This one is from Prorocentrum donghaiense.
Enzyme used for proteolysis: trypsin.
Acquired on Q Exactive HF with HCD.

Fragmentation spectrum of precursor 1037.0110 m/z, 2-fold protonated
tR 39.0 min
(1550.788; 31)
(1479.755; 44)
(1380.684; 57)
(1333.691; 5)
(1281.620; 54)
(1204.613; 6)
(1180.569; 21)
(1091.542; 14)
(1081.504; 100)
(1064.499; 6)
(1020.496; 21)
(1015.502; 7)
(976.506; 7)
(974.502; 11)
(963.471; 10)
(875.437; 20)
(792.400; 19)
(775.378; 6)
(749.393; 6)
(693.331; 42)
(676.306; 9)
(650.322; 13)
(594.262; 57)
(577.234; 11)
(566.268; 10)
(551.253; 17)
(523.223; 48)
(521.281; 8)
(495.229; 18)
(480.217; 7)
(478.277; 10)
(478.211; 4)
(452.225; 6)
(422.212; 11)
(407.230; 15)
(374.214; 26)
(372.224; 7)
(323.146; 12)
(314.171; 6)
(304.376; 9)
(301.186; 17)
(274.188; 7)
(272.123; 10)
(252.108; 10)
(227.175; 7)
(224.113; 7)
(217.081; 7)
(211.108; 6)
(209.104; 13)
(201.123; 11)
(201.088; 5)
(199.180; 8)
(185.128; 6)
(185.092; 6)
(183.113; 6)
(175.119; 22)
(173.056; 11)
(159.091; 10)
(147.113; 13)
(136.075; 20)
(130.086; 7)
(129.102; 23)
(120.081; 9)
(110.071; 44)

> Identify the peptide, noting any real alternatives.
(+43.01)-EVNHAVVTVPAYFNDAQR
Chance of being right: 90%

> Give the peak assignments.
y9 = 1081.504, y12 = 1380.684, b5 = 594.262, y11 = 1281.620, b4 = 523.223, y13 = 1479.755, imm H = 110.071, b6 = 693.331, y14 = 1550.788, y3 = 374.214, y1 = 175.119, y10 = 1180.569, imm Y = 136.075, b8-H2O = 875.437, b7 = 792.400, a4 = 495.229, HA internal = 209.104, NHA internal = 323.146, b5-NH3 = 577.234, b9-H2O = 974.502, b1 = 173.056, VT internal = 201.123, VNHA internal = 422.212, a5 = 566.268, NH internal = 252.108, b2 = 272.123, imm F = 120.081, b6-NH3 = 676.306, NH-CO internal = 224.113, b7-NH3 = 775.378, VT-H2O internal = 183.113